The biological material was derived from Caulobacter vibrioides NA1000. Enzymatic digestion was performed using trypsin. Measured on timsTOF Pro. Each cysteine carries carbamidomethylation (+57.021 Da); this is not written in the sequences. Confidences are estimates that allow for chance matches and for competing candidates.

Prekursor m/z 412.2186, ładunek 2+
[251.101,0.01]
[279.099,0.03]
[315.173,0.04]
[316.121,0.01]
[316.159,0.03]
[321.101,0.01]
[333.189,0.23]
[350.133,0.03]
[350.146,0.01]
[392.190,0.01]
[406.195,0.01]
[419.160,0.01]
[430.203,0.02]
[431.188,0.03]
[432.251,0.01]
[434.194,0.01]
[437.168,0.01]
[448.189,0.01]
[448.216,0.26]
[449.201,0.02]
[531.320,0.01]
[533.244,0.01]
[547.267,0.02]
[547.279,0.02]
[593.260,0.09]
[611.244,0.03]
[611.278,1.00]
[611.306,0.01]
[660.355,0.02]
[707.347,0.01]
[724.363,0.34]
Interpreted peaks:
333.189	y3 +ASR
448.216	y4 +D
611.278	y5 +Y
724.363	y6 +L
315.173	y3-H2O
316.159	y3-NH3
430.203	y4-H2O
431.188	y4-NH3
593.260	y5-H2O
707.347	y6-NH3
251.101	int(YD-CO)
279.099	int(YD)
350.133	int(YDA)
437.168	int(YDAS)
Hits: {"VLYDASR": "99%"}
Modified residues: none | Chemical formula: C36H58N10O12 | Calculated mass: 822.4236 Da | Precursor mass error: -1.1 ppm | Share of listed intensity explained: 89% | Backbone bonds with an ion: 4 of 6 | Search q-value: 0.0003 | From protein: Tat pathway signal sequence domain protein (CCNA_03909, A0A0H3ID02) | Organism: Caulobacter vibrioides | Residues the ladder does not order: A5-R7